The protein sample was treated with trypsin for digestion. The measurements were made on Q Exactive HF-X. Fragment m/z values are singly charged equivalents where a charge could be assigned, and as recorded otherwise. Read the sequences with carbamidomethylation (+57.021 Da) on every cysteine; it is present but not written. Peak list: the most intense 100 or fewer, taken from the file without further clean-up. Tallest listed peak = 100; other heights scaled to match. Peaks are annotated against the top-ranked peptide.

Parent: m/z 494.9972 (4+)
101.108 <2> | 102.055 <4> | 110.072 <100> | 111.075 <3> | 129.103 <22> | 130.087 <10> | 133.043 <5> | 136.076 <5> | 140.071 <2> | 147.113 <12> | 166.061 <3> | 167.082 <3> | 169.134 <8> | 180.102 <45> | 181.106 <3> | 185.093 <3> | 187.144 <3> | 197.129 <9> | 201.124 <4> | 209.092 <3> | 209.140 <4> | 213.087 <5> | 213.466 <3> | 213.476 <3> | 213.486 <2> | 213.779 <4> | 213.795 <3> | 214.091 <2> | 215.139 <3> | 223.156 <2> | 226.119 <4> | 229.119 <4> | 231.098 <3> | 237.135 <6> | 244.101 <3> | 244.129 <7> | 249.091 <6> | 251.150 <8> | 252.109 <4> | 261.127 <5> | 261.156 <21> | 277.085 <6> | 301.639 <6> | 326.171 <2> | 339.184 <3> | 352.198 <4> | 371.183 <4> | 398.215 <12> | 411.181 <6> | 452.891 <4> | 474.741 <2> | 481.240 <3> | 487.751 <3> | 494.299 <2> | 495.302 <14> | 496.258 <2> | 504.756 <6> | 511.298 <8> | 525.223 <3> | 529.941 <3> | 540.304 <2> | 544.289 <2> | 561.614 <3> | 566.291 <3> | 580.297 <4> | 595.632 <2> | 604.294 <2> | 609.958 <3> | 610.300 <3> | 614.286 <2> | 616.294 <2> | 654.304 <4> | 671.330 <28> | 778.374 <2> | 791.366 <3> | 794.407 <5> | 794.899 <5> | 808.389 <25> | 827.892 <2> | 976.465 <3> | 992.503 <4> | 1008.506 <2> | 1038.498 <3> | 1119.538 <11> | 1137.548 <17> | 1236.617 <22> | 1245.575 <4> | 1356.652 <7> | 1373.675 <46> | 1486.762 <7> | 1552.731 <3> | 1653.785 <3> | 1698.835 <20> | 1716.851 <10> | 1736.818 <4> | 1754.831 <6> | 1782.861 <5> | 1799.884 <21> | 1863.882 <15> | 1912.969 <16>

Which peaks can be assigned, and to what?
y1 (147.11) | y2 (261.16) | y3 (398.22) | y4 (511.30) | y5 (671.33) | y6 (808.39) | y8 (1008.51) | y8^2 (504.76) | y9 (1137.55) | y10 (1236.62) | y11 (1373.68) | y12 (1486.76) | y13^2 (794.41) | y13^3 (529.94) | y15 (1863.88) | b2 (261.13) | b6^2 (371.18) | y1-H2O (129.10) | y1-NH3 (130.09) | y2-NH3 (244.13) | y5-NH3 (654.30) | y6-NH3 (791.37) | y9-H2O (1119.54) | y10-NH3^2 (610.30) | y11-NH3 (1356.65) | y15-CH4SO (1799.88) | b2-CH4SO (197.13) | b3-CH4SO (326.17) | b5-CH4SO (540.30) | b9-CH4SO (992.50) | b9-H2O (1038.50) | internal-TL-CO (187.14) | internal-SL (201.12) | internal-HV-CO (209.14) | internal-ET-H2O (213.09) | internal-TL (215.14) | internal-LH-CO (223.16) | internal-VE (229.12) | internal-ET (231.10) | internal-HV (237.14) | internal-M(ox)E-CO (249.09) | internal-LH (251.15) | internal-HN (252.11) | internal-M(ox)E (277.09) | internal-TLH (352.20) | internal-LHC (411.18) | internal-ETLH (481.24) | internal-CLHN (525.22) | Imm-K (101.11) | Imm-E (102.06) | Imm-H (110.07) | Imm-C(cam) (133.04) | Imm-H isotope (111.08)

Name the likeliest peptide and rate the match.
LM(ox)ETLHVESLHCLHNK
How sure: 99%

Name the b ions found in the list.
b2 and b6.

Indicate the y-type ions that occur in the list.
y1, y2, y3, y4, y5, y6, y8, y9, y10, y11, y12, y13 and y15.

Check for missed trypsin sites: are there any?
No, none.

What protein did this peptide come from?
Alpha-2-antiplasmin isoform X1 (serpinf2.L, A0A1L8HD88), residues 265 to 280.